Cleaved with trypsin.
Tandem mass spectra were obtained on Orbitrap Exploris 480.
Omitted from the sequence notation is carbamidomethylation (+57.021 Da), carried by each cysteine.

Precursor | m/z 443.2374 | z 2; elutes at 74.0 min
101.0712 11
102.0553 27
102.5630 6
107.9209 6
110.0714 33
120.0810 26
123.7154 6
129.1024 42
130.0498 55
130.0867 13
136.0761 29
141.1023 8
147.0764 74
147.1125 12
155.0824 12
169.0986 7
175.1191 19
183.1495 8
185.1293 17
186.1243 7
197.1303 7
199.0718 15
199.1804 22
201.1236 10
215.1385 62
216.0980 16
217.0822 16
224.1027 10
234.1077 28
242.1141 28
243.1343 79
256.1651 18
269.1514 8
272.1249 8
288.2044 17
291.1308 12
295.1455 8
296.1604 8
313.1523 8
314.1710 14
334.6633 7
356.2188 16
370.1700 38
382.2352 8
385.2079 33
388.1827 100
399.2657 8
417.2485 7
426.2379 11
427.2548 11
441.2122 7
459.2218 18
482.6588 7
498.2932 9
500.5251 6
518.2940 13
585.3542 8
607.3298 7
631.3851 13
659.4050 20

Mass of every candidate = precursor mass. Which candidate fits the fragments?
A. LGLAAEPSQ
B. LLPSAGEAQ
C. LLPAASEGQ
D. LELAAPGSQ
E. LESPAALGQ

D. Looking at matched b and y ions, we get 2 for A, 1 for B, 1 for C, 9 for D and 2 for E.

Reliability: 0.99
Peaks accounted for:
| m/z | ion |
|---|---|
| 388.18 | y4 |
| 243.13 | b2 |
| 147.08 | y1 |
| 215.14 | a2 |
| 130.05 | y1-NH3 |
| 370.17 | y4-H2O |
| 385.21 | int(ELAA) |
| 234.11 | y2 |
| 242.11 | int(PGS) |
| 102.06 | imm(E) |
| 459.22 | y5 |
| 256.17 | int(LAA) |
| 185.13 | int(LA) |
| 217.08 | y2-NH3 |
| 216.10 | y2-H2O |
| 356.22 | b3 |
| 314.17 | int(ELA) |
| 155.08 | int(PG) |
| 291.13 | y3 |
| 427.25 | b4 |
| 101.07 | imm(Q) |
| 224.10 | int(PGS-H2O) |
| 498.29 | b5 |
| 313.15 | int(APGS) |
| 296.16 | int(ELA-H2O) |
| 141.10 | int(AP-CO) |
| 441.21 | y5-H2O |
| 169.10 | int(AP) |